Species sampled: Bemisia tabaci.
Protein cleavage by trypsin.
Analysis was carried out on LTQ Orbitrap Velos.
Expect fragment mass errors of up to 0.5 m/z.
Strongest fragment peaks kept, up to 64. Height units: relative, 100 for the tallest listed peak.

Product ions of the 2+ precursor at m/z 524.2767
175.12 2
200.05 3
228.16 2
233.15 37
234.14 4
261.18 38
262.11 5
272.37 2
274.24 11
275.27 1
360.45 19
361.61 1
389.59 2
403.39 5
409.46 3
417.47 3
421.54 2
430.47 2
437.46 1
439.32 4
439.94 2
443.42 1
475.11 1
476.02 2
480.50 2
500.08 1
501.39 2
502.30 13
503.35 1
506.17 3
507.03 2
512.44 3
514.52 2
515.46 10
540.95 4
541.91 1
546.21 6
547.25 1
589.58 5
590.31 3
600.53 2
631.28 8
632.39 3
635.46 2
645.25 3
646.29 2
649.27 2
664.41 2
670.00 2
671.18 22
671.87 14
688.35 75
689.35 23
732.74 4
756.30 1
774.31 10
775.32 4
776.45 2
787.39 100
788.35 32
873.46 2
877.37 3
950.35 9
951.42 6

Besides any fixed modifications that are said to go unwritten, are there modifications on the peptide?
Negative.

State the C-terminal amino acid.
Arginine [R].

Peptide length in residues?
9 residues in total.

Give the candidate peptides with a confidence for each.
- PYVGEVEVR [secure]

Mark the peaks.
y2 (274.24); y3 (403.39); y4 (502.30); y5 (631.28); y6 (688.35); y7 (787.39); y8 (950.35); b2 (261.18); b3 (360.45); b5 (546.21); b6 (645.25); b7 (774.31); b8 (873.46); a2 (233.15); precursor-H2O^2 (515.46); b3+i (361.61); y4+i (503.35); b5+i (547.25); y5+i (632.39); b6+i (646.29); y6+i (689.35); b7+i (775.32); y7+i (788.35); y8+i (951.42)

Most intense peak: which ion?
The ion at m/z 787.39 is y7, corresponding to the last 7 residues (VGEVEVR), charge 1+.

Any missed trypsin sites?
There are none.